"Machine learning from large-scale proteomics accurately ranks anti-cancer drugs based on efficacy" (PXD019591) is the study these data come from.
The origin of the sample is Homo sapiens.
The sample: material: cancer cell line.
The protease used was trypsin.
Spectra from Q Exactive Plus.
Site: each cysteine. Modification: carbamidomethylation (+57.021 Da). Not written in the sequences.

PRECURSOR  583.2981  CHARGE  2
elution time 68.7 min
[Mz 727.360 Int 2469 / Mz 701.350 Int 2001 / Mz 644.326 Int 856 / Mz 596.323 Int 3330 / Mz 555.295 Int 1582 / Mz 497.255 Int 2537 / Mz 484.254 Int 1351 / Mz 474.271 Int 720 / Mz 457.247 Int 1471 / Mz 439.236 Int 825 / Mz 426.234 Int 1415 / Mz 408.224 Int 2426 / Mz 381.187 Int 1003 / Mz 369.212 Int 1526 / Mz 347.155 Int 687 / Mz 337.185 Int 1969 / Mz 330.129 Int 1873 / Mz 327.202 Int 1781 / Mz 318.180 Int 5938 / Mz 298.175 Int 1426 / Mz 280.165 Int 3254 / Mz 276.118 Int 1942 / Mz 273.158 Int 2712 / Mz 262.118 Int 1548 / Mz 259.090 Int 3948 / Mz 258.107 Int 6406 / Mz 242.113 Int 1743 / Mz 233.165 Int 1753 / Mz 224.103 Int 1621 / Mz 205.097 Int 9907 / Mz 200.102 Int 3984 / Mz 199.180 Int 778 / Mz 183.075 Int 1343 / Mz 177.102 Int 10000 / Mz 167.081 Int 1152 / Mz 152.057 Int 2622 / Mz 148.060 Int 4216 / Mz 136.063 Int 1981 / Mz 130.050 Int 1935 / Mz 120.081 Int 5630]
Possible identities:
- GFLFGPSLAQE (confidence 99%)
Modifications: none; Monoisotopic mass: 1164.5815 Da; Error: +0.1 ppm; Share of listed intensity explained: 67%; Bond coverage: 7 of 10; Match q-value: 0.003; Protein: Adenine phosphoribosyltransferase (APRT, P07741); Observed mass: 1164.582 Da; Termini: one end was not made by the enzyme; Order taken from the database: G1-F2, P6-L8
Matched peaks: y1 at 148.060; y2 at 276.118; y3 at 347.155; y6 at 644.326; y7 at 701.350; b2 at 205.097; b3 at 318.180; y1-H2O at 130.050; y2-H2O at 258.107; y2-NH3 at 259.090; y3-NH3 at 330.129; a2 at 177.102; int. AQ at 200.102; int. GPS-H2O at 224.103; int. GPS at 242.113; int. PSL-H2O at 280.165; int. PSL at 298.175; int. PSLA at 369.212; int. FLF at 408.224; Imm-F at 120.081